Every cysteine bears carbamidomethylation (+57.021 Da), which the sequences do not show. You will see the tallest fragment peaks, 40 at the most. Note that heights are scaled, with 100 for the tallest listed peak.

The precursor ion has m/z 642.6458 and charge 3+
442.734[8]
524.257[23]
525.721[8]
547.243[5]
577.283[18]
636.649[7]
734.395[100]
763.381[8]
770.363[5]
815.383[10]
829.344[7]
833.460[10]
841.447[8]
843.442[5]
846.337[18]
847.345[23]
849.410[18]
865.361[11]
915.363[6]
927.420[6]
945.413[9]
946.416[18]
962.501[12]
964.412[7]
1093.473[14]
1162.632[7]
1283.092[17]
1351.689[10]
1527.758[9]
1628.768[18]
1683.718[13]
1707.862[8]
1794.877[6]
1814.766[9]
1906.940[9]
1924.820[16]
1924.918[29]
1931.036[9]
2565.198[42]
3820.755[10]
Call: MSEDSTLTVEVPIPHDR
ID confidence: almost certain
Monoisotopic mass: 1924.9200 Da
Error: -2.3 ppm
Bonds covered: 8 of 16
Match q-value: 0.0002
Peak labels: 524.26 y4 | 734.40 y6 +PI | 833.46 y7 +V | 962.50 y8 +E | 1162.63 y10 +TV | 1707.86 y15 | 1794.88 y16 +S | 865.36 b8 | 964.41 b9 +V | 1093.47 b10 +E | 847.35 b8-H2O | 946.42 b9-H2O | 636.65 prec-H2O^3

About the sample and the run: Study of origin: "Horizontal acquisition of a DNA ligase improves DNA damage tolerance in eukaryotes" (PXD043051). This sample is of Adineta vaga origin. Recorded for this sample: material: whole animal soluble protein extract. Protein cleavage by trypsin. Recorded on timsTOF Pro.